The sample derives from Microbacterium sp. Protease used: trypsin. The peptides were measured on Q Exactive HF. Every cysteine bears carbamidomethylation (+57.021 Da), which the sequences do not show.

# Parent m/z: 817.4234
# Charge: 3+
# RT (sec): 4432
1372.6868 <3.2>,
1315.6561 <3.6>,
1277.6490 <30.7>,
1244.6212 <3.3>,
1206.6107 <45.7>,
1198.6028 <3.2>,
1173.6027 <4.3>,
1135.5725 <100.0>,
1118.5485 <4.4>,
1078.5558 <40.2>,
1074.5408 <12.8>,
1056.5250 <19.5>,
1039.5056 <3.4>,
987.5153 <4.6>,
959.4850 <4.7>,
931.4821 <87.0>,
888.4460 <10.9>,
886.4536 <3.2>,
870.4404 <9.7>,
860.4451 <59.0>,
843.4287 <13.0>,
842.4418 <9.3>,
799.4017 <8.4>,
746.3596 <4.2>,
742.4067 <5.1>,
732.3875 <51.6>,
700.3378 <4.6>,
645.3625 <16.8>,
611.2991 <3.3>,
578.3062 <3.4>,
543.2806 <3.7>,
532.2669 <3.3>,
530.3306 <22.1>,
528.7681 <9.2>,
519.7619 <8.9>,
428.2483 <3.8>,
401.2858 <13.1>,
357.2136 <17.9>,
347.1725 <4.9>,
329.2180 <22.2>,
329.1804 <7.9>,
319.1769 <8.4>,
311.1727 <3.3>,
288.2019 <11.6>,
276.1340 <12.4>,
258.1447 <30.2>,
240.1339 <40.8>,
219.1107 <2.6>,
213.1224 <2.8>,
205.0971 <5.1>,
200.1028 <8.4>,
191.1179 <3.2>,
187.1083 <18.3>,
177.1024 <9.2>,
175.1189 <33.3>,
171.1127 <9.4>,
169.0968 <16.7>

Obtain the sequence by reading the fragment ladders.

At charge 3+, a precursor m/z of 817.4234 gives a neutral mass of 2449.248 Da.

The y ions, taken from the C-terminus, build up from water plus a proton (19.018):
y1 175.1189: +156.1011 = R
y2 288.2019: +113.0830 = L/I
y3 401.2858: +113.0839 = L/I
y4 530.3306: +129.0448 = E
y5 645.3625: +115.0319 = D
y6 732.3875: +87.0250 = S
y7 860.4451: +128.0576 = Q
y8 931.4821: +71.0370 = A
y9 1078.5558: +147.0737 = F
y10 1135.5725: +57.0167 = G
y11 1206.6107: +71.0382 = A
y12 1277.6490: +71.0383 = A
What remains between the final y ion and the whole peptide (MH+)? 1172.61 = an unassigned stretch

With a proton (1.007) as the starting point, the b ladder from the N-terminus reads:
b2 187.1083: +186.1010 = a gap that fits S + V (order open)
b3 258.1447: +71.0364 = A
b4 357.2136: +99.0689 = V
b5 428.2483: +71.0347 = A
b6 543.2806: +115.0323 = D
b8 742.4067: +199.1261 = a gap that fits A + K (order open)
b10 886.4536: +144.0469 = a gap that fits G + S (order open)
b11 987.5153: +101.0617 = T
b12 1074.5408: +87.0255 = S
b13 1173.6027: +99.0619 = V
b? 1372.6868: +199.0841 = a gap that fits A + Q (order open)

That gives (186.1010 Da)AVAD(199.1261 Da)(144.0469 Da)TSVAAGFAQSDELLR; these steps do not settle the rest. L is written for L/I.

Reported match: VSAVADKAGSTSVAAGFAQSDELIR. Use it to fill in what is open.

186.1010: VS, 186.100 by calculation
199.1261: KA, 199.132 by calculation
144.0469: GS, 144.053 by calculation
The peptide's calculated mass is 2449.245 Da.

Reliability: 0.99
Fragment annotation: y1 at 175.1189 | y2 at 288.2019 | y3 at 401.2858 | y4 at 530.3306 | y5 at 645.3625 | y6 at 732.3875 | y7 at 860.4451 | y8 at 931.4821 | y9 at 1078.5558 | y10 at 1135.5725 | y11 at 1206.6107 | y12 at 1277.6490 | b2 at 187.1083 | b3 at 258.1447 | b4 at 357.2136 | b5 at 428.2483 | b6 at 543.2806 | b8 at 742.4067 | b10 at 886.4536 | b11 at 987.5153 | b12 at 1074.5408 | b13 at 1173.6027 | b16 at 1372.6868 | y7-H2O at 842.4418 | y7-NH3 at 843.4287 | y10-NH3 at 1118.5485 | b2-H2O at 169.0968 | b3-H2O at 240.1339 | b12-H2O at 1056.5250 | b12-H2O(2+) at 528.7681 | b13-H2O(2+) at 578.3062 | a4 at 329.2180 | int. AV at 171.1127 | int. GF-CO at 177.1024 | int. FA-CO at 191.1179 | int. AQ at 200.1028 | int. GF at 205.0971 | int. FA at 219.1107 | int. AGF at 276.1340 | int. SAVA at 329.1804 | int. FAQ at 347.1725